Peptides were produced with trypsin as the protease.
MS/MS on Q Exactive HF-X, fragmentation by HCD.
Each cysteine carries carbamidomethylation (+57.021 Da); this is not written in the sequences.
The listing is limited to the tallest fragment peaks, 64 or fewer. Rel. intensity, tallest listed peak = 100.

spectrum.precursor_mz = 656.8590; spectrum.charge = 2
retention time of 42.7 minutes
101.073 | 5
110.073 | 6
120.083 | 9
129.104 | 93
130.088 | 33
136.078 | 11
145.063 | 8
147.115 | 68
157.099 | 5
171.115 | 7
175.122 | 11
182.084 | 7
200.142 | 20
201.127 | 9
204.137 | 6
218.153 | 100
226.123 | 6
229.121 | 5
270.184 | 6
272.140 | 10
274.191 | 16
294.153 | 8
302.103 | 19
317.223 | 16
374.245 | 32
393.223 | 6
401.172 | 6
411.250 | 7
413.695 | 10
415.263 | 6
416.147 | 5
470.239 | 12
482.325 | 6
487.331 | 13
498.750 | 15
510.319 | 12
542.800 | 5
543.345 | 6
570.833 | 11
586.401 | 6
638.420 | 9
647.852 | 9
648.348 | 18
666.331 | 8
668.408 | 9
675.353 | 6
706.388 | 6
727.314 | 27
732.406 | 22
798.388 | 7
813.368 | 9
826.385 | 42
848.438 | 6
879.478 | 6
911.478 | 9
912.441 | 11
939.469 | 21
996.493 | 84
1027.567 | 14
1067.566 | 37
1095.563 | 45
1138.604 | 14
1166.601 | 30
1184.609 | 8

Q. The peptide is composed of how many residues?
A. 11 amino acid residues.

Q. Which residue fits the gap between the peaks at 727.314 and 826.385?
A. Delta = 99.071; match: valine (V) (residue mass 99.068).

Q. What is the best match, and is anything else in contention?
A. RDYYEVLGVAK
Match confidence: 99%

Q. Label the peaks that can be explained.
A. 129.104 -> y1-H2O+; 130.088 -> y1-NH3+; 136.078 -> immonium Y; 147.115 -> y1+; 157.099 -> internal GV; 171.115 -> internal LG; 200.142 -> y2-H2O+; 201.127 -> y2-NH3+; 218.153 -> y2+; 229.121 -> internal EV; 270.184 -> internal VLG; 272.140 -> b2+; 317.223 -> y3+; 374.245 -> y4+; 413.695 -> b6++; 470.239 -> b7++; 487.331 -> y5+; 498.750 -> b8++; 586.401 -> y6+; 647.852 -> precursor-H2O++; 648.348 -> precursor-NH3++; 727.314 -> b5+; 798.388 -> a6+; 826.385 -> b6+; 911.478 -> a7+; 939.469 -> b7+; 996.493 -> b8+; 1067.566 -> a9+; 1095.563 -> b9+; 1138.604 -> y10-H2O+; 1166.601 -> b10+

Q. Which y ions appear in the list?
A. y1, y2, y3, y4, y5 and y6.

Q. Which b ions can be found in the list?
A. b2, b5, b6, b7, b8, b9 and b10.